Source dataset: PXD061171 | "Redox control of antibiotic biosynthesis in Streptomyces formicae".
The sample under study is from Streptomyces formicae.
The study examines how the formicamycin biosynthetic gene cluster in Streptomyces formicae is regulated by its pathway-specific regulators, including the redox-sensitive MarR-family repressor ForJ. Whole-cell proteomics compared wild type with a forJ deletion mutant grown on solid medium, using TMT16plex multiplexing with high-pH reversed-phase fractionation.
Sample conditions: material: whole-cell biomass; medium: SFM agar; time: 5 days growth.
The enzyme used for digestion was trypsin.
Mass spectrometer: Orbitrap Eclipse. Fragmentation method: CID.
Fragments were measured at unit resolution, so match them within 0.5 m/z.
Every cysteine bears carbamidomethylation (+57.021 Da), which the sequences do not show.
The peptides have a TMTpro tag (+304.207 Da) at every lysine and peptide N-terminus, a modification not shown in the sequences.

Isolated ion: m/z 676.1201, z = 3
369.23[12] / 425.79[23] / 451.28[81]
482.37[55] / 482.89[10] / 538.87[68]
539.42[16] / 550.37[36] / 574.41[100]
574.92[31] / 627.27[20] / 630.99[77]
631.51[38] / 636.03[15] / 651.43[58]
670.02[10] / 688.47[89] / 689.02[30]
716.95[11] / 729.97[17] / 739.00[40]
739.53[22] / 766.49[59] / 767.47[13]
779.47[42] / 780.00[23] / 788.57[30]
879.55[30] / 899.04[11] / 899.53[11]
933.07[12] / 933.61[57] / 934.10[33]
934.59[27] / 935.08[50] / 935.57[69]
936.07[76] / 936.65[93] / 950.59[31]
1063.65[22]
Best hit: KIILALDTVK, very high
PTMs: only the fixed ones
Elemental formula: C76[13C]21H171N15[15N]6O23
Cleavages seen: 9 of 9
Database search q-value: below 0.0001
Order not fixed by the main ion series: none
Identified fragments: 369.23 = b1++; 425.79 = b2++; 451.28 = y1+; 482.37 = b3++; 538.87 = b4++; 550.37 = y2+; 574.41 = b5++; 630.99 = b6++; 651.43 = y3+; 688.47 = b7++; 729.97 = b8-H2O++; 739.00 = b8++; 766.49 = y4+; 767.47 = y4+ iso1; 780.00 = b9-NH3++ or b9-H2O++; 788.57 = b9++; 879.55 = y5+; 950.59 = y6+; 1063.65 = y7+